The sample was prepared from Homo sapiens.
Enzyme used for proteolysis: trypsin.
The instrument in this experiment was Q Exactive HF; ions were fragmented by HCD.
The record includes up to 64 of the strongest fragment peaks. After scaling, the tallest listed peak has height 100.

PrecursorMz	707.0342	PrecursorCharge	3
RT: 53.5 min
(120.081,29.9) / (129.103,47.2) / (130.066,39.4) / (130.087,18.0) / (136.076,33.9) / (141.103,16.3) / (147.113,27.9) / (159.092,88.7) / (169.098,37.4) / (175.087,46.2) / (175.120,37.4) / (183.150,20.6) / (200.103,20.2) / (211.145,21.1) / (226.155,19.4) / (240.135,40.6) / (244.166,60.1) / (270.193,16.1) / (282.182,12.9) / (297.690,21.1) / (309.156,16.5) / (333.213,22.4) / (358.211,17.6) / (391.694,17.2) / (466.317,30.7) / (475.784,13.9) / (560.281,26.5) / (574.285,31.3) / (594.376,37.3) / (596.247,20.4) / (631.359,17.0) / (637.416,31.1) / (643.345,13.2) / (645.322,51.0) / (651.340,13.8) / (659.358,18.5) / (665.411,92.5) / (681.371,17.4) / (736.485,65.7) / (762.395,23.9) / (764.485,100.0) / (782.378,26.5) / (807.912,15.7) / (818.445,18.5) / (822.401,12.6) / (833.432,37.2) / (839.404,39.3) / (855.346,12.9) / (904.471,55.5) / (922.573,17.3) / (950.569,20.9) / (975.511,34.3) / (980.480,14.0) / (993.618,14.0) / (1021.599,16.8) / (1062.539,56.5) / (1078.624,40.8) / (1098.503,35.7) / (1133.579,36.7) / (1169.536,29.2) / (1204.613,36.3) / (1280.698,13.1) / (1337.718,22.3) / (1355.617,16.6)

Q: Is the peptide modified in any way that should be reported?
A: Yes, the peptide carries oxidation on W11.

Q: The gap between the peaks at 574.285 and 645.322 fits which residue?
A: The difference is 71.037, which corresponds to alanine (A), residue mass 71.037.

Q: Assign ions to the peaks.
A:
764.485  b7
665.411  b6
159.092  W immonium
736.485  a7
244.166  y2
645.322  y6
129.103  y1-H2O
1078.624  b10
839.404  y8
175.120  b3-H2O 2+
594.376  b5
1098.503  y10
574.285  y5
637.416  a6
466.317  b4
1169.536  y11
147.113  y1
782.378  y7
333.213  b6 2+
1337.718  b12
297.690  b5 2+
211.145  IP internal
950.569  b8
183.150  IP-CO internal
200.103  QA internal
226.155  y2-H2O
130.087  y1-NH3
358.211  y3
681.371  PVQAVW internal
391.694  y7 2+
1021.599  b9
1355.617  y12
270.193  b2
807.912  b15-H2O 2+
475.784  b8 2+
1280.698  b11

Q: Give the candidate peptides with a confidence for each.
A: RIPVQAVWAGW[+15.9949]GHASENPK
Est. probability: 90%

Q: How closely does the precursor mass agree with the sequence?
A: Calculated m/z: 707.0326; error: +2.3 ppm.